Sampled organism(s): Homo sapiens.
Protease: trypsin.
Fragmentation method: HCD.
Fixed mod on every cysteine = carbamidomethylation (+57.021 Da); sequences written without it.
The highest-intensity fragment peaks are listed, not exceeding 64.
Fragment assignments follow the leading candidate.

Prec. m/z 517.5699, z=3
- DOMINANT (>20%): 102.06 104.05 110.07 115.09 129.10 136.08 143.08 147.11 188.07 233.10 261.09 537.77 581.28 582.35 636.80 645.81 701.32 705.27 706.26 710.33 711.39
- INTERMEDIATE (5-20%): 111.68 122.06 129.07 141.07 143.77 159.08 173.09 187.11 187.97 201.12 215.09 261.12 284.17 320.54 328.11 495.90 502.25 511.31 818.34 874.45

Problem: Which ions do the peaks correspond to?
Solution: y1 = 147.11, y2 = 284.17, y4 = 511.31, y5 = 582.35, y6 = 711.39, y7 = 874.45, y8²⁺ = 502.25, y9²⁺ = 537.77, y10²⁺ = 581.28, y11²⁺ = 645.81, y12²⁺ = 710.33, b2 = 261.09, y1-H2O = 129.10, y11-H2O²⁺ = 636.80, y12-H2O²⁺ = 701.32, a2 = 233.10, internal-AA-CO = 115.09, internal-SA-H2O = 141.07, internal-AA = 143.08, internal-SA = 159.08, imm. E = 102.06, imm. M = 104.05, imm. H = 110.07, imm. Y = 136.08

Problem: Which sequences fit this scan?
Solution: MEESAEYEAARHK (99%)

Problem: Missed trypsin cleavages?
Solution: Number missed: 1, directly after R11.